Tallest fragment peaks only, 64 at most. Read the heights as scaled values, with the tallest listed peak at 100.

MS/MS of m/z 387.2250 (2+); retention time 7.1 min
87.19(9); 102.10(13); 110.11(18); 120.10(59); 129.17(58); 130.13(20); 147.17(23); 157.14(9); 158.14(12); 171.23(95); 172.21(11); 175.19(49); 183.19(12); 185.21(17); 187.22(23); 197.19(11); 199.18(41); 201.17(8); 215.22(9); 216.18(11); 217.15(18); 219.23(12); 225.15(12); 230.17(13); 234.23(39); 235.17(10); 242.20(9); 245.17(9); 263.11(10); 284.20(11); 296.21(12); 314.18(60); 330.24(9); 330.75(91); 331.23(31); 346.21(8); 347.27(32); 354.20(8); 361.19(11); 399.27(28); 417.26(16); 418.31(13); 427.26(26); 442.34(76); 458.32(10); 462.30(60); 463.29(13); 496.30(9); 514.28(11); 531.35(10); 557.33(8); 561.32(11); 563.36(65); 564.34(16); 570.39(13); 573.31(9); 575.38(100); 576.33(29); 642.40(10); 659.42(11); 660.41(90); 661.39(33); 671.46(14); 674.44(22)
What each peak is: {"y1": 147.17, "y2": 234.23, "y3": 347.27, "y4": 462.30, "y5": 563.36, "y6": 660.41, "y6^2": 330.75, "b4": 427.26, "y1-H2O": 129.17, "y2-H2O": 216.18, "y2-NH3": 217.15, "y3-NH3": 330.24, "y6-H2O": 642.40, "a2": 183.19, "a3": 284.20, "y4 iso1": 463.29, "y5 iso1": 564.34, "y6 iso1": 661.39}
Proposed peptide: IPTDISK (secure, 99%)
PTMs: none
Share of listed intensity explained: 38%
Bonds covered: 6 of 6
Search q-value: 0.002
Protein match: Uncharacterized protein (Nmar_1179, A9A5S0)
Residues: 303-309
Species: Nitrosopumilus maritimus
Order not shown by the fragments: none

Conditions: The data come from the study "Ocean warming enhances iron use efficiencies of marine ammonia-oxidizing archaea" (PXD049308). This one is from Nitrosopumilus maritimus SCM1. Conditions of this sample: strain: SCM1; material: whole cells; medium: trace metal clean medium with 1 mM ammonia. Digestion protease: trypsin. MS instrument: Orbitrap Fusion. Fragments were measured at unit resolution, so match them within 0.5 m/z.